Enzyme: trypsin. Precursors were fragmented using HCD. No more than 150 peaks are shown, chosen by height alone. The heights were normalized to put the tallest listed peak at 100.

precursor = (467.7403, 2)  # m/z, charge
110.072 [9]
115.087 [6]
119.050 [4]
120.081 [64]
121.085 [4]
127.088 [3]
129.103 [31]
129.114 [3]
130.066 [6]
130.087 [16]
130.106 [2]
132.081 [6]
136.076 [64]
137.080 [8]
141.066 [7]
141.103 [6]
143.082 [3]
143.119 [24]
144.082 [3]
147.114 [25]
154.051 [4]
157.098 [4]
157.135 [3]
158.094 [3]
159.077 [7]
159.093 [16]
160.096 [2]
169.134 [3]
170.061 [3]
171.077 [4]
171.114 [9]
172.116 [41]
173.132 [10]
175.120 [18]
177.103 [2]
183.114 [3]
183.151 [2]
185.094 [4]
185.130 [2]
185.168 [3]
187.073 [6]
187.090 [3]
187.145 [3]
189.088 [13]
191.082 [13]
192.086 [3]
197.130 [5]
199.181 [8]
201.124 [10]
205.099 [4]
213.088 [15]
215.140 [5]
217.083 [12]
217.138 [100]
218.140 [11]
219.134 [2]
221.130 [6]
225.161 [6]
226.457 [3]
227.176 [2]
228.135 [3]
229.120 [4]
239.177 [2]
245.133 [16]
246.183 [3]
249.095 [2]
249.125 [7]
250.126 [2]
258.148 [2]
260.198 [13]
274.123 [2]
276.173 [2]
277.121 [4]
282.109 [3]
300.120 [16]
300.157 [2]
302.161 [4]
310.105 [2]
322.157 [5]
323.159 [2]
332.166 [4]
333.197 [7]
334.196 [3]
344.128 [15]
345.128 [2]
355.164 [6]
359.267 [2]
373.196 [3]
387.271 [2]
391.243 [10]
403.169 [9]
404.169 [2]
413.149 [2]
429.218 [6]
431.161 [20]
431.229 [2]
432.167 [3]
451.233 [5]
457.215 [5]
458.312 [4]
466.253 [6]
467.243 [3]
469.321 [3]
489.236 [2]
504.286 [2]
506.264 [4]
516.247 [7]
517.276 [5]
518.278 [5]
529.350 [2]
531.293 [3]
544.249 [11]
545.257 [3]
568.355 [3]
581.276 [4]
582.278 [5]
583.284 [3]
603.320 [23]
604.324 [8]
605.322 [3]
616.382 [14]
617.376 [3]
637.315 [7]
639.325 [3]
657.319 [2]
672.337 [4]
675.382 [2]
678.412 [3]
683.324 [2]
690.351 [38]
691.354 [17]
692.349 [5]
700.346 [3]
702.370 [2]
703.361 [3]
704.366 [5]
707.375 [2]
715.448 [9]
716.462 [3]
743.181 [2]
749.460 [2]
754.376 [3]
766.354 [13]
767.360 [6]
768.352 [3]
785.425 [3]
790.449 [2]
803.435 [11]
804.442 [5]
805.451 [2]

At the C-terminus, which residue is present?
K, lysine.

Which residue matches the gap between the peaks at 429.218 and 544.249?
The observed gap, 115.031, agrees with the residue mass of aspartate (D), 115.027.

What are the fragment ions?
| m/z | ion |
|---|---|
| 129.103 | y1-H2O |
| 130.087 | y1-NH3 |
| 147.114 | y1 |
| 217.138 | a2 |
| 218.140 | a2 isotope |
| 245.133 | b2 |
| 260.198 | y2 |
| 282.109 | SPD-H2O internal |
| 300.120 | SPD internal |
| 302.161 | y5++ |
| 332.166 | b3 |
| 344.128 | PDM internal |
| 345.128 | PDM internal isotope |
| 391.243 | y3 |
| 429.218 | b4 |
| 431.161 | SPDM internal |
| 432.167 | SPDM internal isotope |
| 457.215 | PDMI internal |
| 489.236 | y4-NH3 |
| 506.264 | y4 |
| 516.247 | a5 |
| 544.249 | b5 |
| 545.257 | b5 isotope |
| 603.320 | y5 |
| 604.324 | y5 isotope |
| 605.322 | y5 2nd isotope |
| 672.337 | y6-H2O |
| 690.351 | y6 |
| 691.354 | y6 isotope |
| 785.425 | y7-H2O |
| 803.435 | y7 |
| 804.442 | y7 isotope |
| 805.451 | y7 2nd isotope |

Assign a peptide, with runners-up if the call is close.
MLSPDMIK
Certainty: 99%
Alternatives: none

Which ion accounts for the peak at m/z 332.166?
Assignment for m/z 332.166: b3, i.e. the first 3 residues (MLS), charge 1+.

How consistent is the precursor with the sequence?
The calculated m/z equals 467.7405; accordingly, the error equals -0.3 ppm.

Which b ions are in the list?
b2, b3, b4 and b5.

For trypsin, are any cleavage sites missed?
None present.